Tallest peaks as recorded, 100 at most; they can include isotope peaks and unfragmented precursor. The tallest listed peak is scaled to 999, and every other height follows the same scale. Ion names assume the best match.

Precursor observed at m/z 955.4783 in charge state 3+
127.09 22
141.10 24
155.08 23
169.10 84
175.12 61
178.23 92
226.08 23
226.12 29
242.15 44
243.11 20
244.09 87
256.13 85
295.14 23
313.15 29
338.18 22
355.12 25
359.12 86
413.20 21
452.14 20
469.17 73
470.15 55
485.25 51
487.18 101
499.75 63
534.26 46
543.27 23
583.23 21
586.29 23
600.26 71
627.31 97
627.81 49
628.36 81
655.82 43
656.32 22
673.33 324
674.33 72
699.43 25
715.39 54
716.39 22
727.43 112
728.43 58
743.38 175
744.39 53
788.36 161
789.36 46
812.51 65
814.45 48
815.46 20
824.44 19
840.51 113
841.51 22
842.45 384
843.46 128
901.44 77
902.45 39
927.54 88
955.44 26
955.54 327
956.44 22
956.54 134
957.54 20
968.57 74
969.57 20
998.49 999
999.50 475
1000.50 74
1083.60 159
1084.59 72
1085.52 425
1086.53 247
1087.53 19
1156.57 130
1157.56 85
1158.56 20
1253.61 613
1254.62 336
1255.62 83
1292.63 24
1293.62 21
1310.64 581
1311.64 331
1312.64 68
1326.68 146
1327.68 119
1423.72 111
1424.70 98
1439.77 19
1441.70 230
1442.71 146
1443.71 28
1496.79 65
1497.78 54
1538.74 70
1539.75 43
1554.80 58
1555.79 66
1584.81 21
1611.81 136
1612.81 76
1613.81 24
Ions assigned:
y1 +R: 175.12
y2 +Y: 338.18
y3 +F: 485.25
y4 +T: 586.29
y5 +S: 673.33
y6 +D: 788.36
y7 +L: 901.44
y8 +P: 998.49
y8^2+: 499.75
y9 +S: 1085.52
y9^2+: 543.27
y10 +A: 1156.57
y11 +P: 1253.61
y11^2+: 627.31
y12 +G: 1310.64
y12^2+: 655.82
y13 +L: 1423.72
y14 +D: 1538.74
b6: 743.38
b7 +V: 842.45
b9 +IQ: 1083.60
b11 +NE: 1326.68
b12 +D: 1441.70
b13 +L: 1554.80
b14 +G: 1611.81
y9-H2O^2+: 534.26
y12-H2O: 1292.63
b7-H2O: 824.44
a3: 313.15
a6: 715.39
int GP-CO: 127.09
int PA-CO: 141.10
int GP: 155.08
int PA: 169.10
int NE-H2O: 226.08
int PQ: 226.12
int IQ: 242.15
int QN: 243.11
int NE: 244.09
int PAS: 256.13
int NED: 359.12
int SPLD: 413.20
int QNED: 487.18
int PQRFV: 628.36
int PQRFVV: 727.43
y11^2+ M+1: 627.81
y12^2+ M+1: 656.32
y5 M+1: 674.33
a6 M+1: 716.39
int PQRFVV M+1: 728.43
b6 M+1: 744.39
y6 M+1: 789.36
b7 M+1: 843.46
y8 M+1: 999.50
y8 M+2: 1000.50
y9 M+1: 1086.53
y9 M+2: 1087.53
y10 M+1: 1157.56
y10 M+2: 1158.56
y11 M+1: 1254.62
y11 M+2: 1255.62
y12-H2O M+1: 1293.62
y12 M+1: 1311.64
y12 M+2: 1312.64
b11 M+1: 1327.68
b12 M+1: 1442.71
b12 M+2: 1443.71
y14 M+1: 1539.75
b13 M+1: 1555.79
b14 M+1: 1612.81
b14 M+2: 1613.81
Rank 1: DPQRFVVIQNEDLGPASPLDSTFYR - almost certain
PTMs: none
Error: -0.3 ppm
Intensity explained: 84%
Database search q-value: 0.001
Source protein: Receptor tyrosine-protein kinase erbB-2 (ERBB2, P04626)
Protein's organism: Homo sapiens
Neutral mass: 2863.413 Da
Order taken from the database: D1-V6, I8-Q9, N10-E11

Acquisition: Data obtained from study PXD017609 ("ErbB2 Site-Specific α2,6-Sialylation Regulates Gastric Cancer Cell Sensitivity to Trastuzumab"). Species of origin: Homo sapiens. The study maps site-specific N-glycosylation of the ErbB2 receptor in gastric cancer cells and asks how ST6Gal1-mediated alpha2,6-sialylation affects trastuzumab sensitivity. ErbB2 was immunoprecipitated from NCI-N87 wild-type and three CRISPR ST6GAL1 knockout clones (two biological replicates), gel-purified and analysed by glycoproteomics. The sample: material: ErbB2 immunoprecipitate, gel band. Proteins were subjected to digestion with trypsin. Setup: Orbitrap Fusion, HCD.